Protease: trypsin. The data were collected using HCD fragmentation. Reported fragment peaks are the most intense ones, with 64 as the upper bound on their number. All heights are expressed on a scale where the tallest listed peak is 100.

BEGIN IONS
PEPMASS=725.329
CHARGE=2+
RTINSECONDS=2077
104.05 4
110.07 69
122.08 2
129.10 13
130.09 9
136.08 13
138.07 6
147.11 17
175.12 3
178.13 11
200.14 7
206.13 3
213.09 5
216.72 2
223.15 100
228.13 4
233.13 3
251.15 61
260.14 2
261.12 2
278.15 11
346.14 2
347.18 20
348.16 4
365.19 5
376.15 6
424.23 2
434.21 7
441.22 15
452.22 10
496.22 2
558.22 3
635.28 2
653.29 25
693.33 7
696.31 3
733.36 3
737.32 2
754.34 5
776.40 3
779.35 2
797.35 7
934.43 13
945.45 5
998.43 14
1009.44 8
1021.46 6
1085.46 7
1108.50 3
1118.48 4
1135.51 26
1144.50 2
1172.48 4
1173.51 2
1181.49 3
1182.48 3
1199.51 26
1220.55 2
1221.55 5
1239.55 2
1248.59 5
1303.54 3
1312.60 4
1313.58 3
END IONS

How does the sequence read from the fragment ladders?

Since the precursor at m/z 725.329 has charge 2+, its neutral mass is 1448.643 Da.

From the C-terminus, the y series, with water plus one proton (19.018) as its origin:
y1 147.11: +128.09 = K
y2 278.15: +131.04 = M
y3 441.22: +163.07 = Y
y5 653.29: +212.07 = possibly D + P
y6 754.34: +101.05 = T
y8 998.43: +244.09 = possibly M(+15.99) + P
y9 1085.46: +87.03 = S
y10 1199.51: +114.05 = N
y11 1312.60: +113.09 = L/I
Subtracting the last y ion from MH+: 137.05 = H

Beginning at a proton (1.007), read the b ions from the N-terminus:
b2 251.15: +250.14 = possibly H + L/I
b3 365.19: +114.04 = N
b4 452.22: +87.03 = S
b6 696.31: +244.09 = possibly M(+15.99) + P
b7 797.35: +101.04 = T
b9 1009.44: +212.09 = possibly D + P
b11 1303.54: +294.10 = possibly F + M(+15.99), or M + Y
Last b ion to MH+ minus water: 128.10 = K

These singly charged ions give only part of the sequence: HLNS(244.09 Da)T(212.09 Da)YMK. Any L could be I.

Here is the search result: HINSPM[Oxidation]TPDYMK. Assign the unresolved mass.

PM[Oxidation] accounts for the 244.09 gap (calc. 244.088).
PD accounts for the 212.09 gap (calc. 212.080).
The peptide's calculated mass is 1448.643 Da.

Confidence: 0.99
Annotated peaks:
ion	m/z
a2	223.15
immonium H	110.07
b2	251.15
y10	1199.51
y10-CH4SO	1135.51
y5	653.29
b3-H2O	347.18
y1	147.11
y3	441.22
y8	998.43
immonium Y	136.08
y1-H2O	129.10
y8-CH4SO	934.43
y2	278.15
b4	452.22
y1-NH3	130.09
b9	1009.44
prec-CH4SO²⁺	693.33
y9	1085.46
b7	797.35
b4-H2O	434.21
int IN-CO	200.14
int PDY	376.15
y9-CH4SO	1021.46
y11-CH4SO	1248.59
int PD	213.09
b3	365.19
y6	754.34
y11	1312.60
int IN	228.13
immonium M	104.05
int PM[Oxidation]TPD	558.22
y10-NH3	1182.48
b6	696.31
b7-CH4SO	733.36
b11	1303.54
y10-H2O	1181.49
b10-CH4SO	1108.50
b9-H2O²⁺	496.22
y5-H2O	635.28
b7-H2O	779.35
a4	424.23
y6-NH3	737.32
y2-H2O	260.14
y2-NH3	261.12
b11-CH4SO	1239.55
int PM[Oxidation]T	346.14